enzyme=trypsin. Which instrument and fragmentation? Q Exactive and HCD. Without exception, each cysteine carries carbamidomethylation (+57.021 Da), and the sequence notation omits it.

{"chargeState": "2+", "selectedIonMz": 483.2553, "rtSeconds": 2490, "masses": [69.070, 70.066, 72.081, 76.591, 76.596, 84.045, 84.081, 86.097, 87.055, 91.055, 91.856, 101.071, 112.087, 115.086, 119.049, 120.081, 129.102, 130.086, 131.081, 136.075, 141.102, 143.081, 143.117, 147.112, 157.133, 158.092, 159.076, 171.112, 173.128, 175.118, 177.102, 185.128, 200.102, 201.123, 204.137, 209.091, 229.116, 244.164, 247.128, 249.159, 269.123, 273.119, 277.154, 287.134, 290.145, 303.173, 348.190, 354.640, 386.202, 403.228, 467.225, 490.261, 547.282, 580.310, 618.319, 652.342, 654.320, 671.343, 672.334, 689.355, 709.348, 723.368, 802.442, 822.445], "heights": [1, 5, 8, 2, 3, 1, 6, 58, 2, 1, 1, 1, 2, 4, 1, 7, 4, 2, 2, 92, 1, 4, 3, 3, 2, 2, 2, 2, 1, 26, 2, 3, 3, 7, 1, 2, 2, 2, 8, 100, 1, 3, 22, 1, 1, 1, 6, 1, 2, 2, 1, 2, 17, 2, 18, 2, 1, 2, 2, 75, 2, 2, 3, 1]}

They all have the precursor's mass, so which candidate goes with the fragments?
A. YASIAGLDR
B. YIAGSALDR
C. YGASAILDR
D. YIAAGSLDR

Answer: D
Count the b and y ions that match: 4 for A, 8 for B, 4 for C and 10 for D.

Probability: 0.99
Peak annotations:
y1 175.118
y2 290.145
y3 403.228
y4 490.261
y5 547.282
y6 618.319
y7 689.355
y8 802.442
b2 277.154
b3 348.190
y1-NH3 158.092
y2-NH3 273.119
y3-NH3 386.202
y7-H2O 671.343
y7-NH3 672.334
a2 249.159
AA-CO internal 115.086
AA internal 143.081
IA-CO internal 157.133
SL-CO internal 173.128
IA internal 185.128
AAG internal 200.102
SL internal 201.123
LD internal 229.116
AAGS internal 287.134
Imm-L/I 86.097
Imm-R-NH3 112.087
Imm-Y 136.075